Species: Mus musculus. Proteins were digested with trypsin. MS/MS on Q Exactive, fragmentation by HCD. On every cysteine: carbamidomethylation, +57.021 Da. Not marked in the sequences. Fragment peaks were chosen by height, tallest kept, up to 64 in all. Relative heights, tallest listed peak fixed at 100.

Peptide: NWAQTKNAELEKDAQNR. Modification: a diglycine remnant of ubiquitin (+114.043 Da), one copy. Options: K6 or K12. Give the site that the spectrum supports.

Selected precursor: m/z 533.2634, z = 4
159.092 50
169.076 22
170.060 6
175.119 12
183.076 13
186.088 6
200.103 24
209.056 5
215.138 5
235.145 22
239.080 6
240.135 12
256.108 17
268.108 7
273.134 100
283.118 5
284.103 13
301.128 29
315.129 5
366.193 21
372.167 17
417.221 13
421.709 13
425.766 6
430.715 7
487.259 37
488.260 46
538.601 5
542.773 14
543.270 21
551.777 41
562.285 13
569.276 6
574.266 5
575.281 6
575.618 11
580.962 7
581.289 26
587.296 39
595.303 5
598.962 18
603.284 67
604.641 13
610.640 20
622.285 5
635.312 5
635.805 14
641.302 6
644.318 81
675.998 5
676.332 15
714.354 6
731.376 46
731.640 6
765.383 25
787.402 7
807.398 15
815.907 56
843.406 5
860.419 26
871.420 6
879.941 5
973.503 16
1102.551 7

The modified residue is K6: NWAQTK[+114.0429]NAELEKDAQNR. Checked against y9^2+ at 551.777, y10^2+ at 587.296 and y6 at 731.376: K6 fits, no fit for K12.

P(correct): 99%
Assigned peaks: 159.092 imm(W), 175.119 y1, 186.088 int NA, 200.103 int AQ, 273.134 a2, 283.118 b2-H2O, 284.103 b2-NH3, 301.128 b2, 315.129 int NAE, 366.193 y6^2+, 372.167 b3, 417.221 y3, 421.709 y7-H2O^2+, 430.715 y7^2+, 487.259 y8^2+, 488.260 y4, 542.773 y9-H2O^2+, 543.270 y9-NH3^2+, 551.777 y9^2+, 587.296 y10^2+, 603.284 y5, 610.640 y15^3+, 635.312 y11-H2O^2+, 635.805 b10^2+, 644.318 y11^2+, 714.354 y6-NH3, 731.376 y6, 765.383 y12^2+, 807.398 y13-NH3^2+, 815.907 y13^2+, 843.406 b6, 860.419 y7, 871.420 y14-NH3^2+, 879.941 y14^2+, 973.503 y8, 1102.551 y9